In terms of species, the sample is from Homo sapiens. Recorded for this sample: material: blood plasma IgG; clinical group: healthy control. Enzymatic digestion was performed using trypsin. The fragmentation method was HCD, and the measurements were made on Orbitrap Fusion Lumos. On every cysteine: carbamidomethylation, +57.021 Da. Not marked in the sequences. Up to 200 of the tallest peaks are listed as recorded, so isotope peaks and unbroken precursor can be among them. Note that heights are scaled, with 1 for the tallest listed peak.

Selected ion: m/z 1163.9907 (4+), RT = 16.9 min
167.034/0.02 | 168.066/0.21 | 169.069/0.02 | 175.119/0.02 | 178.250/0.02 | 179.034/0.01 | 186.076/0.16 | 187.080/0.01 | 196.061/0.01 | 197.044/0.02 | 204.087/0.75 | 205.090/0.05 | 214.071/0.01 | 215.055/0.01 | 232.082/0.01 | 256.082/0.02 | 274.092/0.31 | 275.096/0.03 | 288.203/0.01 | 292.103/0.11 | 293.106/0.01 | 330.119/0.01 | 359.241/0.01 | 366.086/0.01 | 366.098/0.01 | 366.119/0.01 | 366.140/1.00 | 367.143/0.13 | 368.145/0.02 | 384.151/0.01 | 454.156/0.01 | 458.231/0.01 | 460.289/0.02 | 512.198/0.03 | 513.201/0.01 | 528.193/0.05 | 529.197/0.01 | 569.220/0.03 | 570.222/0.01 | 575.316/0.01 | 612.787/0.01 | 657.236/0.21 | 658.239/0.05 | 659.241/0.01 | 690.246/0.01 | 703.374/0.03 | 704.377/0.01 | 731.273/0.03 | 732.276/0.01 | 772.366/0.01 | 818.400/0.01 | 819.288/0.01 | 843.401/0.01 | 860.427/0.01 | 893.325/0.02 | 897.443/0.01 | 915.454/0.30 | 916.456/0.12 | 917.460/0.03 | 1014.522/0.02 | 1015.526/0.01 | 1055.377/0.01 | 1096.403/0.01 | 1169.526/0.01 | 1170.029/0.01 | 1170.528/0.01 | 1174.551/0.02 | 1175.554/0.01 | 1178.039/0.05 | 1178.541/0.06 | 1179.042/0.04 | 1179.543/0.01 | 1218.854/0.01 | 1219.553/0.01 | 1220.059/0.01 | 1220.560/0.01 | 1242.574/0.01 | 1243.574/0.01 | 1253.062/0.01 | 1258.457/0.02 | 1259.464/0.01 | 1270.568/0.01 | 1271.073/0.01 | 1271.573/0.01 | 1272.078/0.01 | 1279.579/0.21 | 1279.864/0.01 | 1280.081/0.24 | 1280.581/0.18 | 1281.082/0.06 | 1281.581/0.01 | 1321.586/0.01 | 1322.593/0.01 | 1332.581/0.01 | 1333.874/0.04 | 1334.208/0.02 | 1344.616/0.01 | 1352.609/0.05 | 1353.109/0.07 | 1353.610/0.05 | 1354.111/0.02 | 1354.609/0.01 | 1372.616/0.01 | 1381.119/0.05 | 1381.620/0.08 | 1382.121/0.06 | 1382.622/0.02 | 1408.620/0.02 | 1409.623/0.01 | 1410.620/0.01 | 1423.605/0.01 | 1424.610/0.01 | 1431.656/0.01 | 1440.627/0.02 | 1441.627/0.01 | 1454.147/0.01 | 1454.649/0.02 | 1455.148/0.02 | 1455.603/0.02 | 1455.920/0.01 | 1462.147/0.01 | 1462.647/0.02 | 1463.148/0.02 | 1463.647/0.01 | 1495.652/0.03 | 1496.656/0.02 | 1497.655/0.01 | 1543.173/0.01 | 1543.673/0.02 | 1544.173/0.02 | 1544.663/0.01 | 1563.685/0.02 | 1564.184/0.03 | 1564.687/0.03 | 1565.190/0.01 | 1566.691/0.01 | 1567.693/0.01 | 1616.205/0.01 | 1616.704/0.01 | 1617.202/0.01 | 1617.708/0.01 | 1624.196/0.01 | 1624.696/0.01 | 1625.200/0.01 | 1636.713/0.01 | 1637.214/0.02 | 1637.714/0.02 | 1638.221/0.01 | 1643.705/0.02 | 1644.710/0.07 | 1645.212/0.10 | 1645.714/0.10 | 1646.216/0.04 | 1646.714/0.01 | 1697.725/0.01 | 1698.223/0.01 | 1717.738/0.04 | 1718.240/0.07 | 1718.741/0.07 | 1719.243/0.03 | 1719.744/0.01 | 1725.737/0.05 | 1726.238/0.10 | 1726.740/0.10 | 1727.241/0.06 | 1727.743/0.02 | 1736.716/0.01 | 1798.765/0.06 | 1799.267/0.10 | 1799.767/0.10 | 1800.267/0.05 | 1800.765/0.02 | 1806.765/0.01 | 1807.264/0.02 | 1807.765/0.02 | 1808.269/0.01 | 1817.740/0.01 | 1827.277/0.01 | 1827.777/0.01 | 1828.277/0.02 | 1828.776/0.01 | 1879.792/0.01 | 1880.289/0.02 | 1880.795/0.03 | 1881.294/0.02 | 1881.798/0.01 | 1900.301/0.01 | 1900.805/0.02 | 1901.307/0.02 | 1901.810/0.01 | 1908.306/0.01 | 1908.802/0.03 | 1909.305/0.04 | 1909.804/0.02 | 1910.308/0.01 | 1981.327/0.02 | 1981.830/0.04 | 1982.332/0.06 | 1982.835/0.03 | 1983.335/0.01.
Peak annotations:
175.119 y1 +R
460.289 y4 +TAI
575.316 y5 +D
703.374 y6 +Q
915.454 y8 +PD
458.231 y8^2
1014.522 y9 +V
1174.551 y10 +C
1321.586 y11 +M(ox)
1408.620 y12 +S
1495.652 y13 +S
1566.691 y14 +A
860.427 b8
1440.627 b13
1344.616 y12-CH4SO
1431.656 y13-CH4SO
843.401 b8-NH3
168.066 ox HexNAc-2H2O
186.076 ox HexNAc-H2O
204.087 ox HexNAc
366.140 ox HexHexNAc
512.198 ox HexHexNAcFuc
528.193 ox Hex2HexNAc
1178.039 Y0^2
1279.579 Y1^2
1352.609 Y1+Fuc^2
1381.119 Y2^2
1454.147 Y2+Fuc^2
1462.147 Y3^2
1543.173 Y4^2
169.069 ox HexNAc-2H2O 13C
187.080 ox HexNAc-H2O 13C
205.090 ox HexNAc 13C
367.143 ox HexHexNAc 13C
368.145 ox HexHexNAc 13C2
513.201 ox HexHexNAcFuc 13C
529.197 ox Hex2HexNAc 13C
704.377 y6 13C
916.456 y8 13C
917.460 y8 13C2
1015.526 y9 13C
1175.554 y10 13C
1178.541 Y0^2 13C
1179.042 Y0^2 13C2
1179.543 Y0^2 13C3
1280.081 Y1^2 13C
1280.581 Y1^2 13C2
1281.082 Y1^2 13C3
1322.593 y11 13C
1353.109 Y1+Fuc^2 13C
1353.610 Y1+Fuc^2 13C2
1354.111 Y1+Fuc^2 13C3
1381.620 Y2^2 13C
1382.121 Y2^2 13C2
1382.622 Y2^2 13C3
1409.623 y12 13C
1410.620 y12 13C2
1441.627 b13 13C
1454.649 Y2+Fuc^2 13C
1455.148 Y2+Fuc^2 13C2
1462.647 Y3^2 13C
1463.148 Y3^2 13C2
1463.647 Y3^2 13C3
1496.656 y13 13C
1497.655 y13 13C2
1543.673 Y4^2 13C
1544.173 Y4^2 13C2
1544.663 Y4^2 13C3
1567.693 y14 13C
Proposed peptides:
* GLTFQQNASSM(ox)CVPDQDTAIR plus an N-glycan near 2296 Da; its composition is open, taking the precursor as the M+2 isotope peak (0.90)